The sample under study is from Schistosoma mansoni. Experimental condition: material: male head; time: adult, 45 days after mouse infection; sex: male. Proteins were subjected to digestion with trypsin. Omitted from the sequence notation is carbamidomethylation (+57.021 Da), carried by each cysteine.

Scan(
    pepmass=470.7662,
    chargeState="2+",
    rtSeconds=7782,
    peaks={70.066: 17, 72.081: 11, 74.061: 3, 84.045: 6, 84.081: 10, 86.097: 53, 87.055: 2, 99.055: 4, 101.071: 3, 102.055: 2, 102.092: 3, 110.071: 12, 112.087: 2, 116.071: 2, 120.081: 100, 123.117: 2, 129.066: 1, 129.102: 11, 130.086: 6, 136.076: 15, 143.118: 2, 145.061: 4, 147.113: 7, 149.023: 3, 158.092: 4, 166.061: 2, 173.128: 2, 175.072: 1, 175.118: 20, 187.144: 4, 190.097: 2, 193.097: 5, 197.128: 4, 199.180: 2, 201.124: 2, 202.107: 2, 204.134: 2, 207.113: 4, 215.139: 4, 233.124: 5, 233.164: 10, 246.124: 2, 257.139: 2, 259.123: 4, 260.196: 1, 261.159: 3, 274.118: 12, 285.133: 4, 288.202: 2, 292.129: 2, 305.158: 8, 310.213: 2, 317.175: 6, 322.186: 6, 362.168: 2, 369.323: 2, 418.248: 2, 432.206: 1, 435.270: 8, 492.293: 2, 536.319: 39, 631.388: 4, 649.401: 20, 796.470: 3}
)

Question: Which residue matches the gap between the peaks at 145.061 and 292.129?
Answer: The two peaks differ by 147.068; this matches phenylalanine (F), residue mass 147.068.

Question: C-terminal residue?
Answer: Arginine, R.

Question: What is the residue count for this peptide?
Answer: Length: 8 residues.

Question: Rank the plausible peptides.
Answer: GSFLTLFR
Estimated confidence: 99%
Other possibilities: none

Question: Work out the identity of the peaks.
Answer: 74.061 Imm-T; 86.097 Imm-L/I; 112.087 Imm-R-NH3; 120.081 Imm-F; 145.061 b2; 158.092 y1-NH3; 175.118 y1; 187.144 int(LT-CO); 197.128 int(LT-H2O); 215.139 int(LT); 233.164 int(FL-CO); 261.159 int(FL); 274.118 b3-H2O; 292.129 b3; 305.158 y2-NH3; 322.186 y2; 418.248 y3-NH3; 435.270 y3; 536.319 y4; 631.388 y5-H2O; 649.401 y5; 796.470 y6

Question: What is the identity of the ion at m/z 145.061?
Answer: Assignment for m/z 145.061: b2, i.e. the first 2 residues (GS), charge 1+.

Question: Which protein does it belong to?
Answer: NADH dehydrogenase [ubiquinone] 1 alpha subcomplex subunit 12 (G4LYT5), residues 22 to 29.

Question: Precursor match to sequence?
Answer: Expected m/z 470.7662; deviation 0.0 ppm.

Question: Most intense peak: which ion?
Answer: mz=120.081; ion=Imm-F; description=the immonium ion of phenylalanine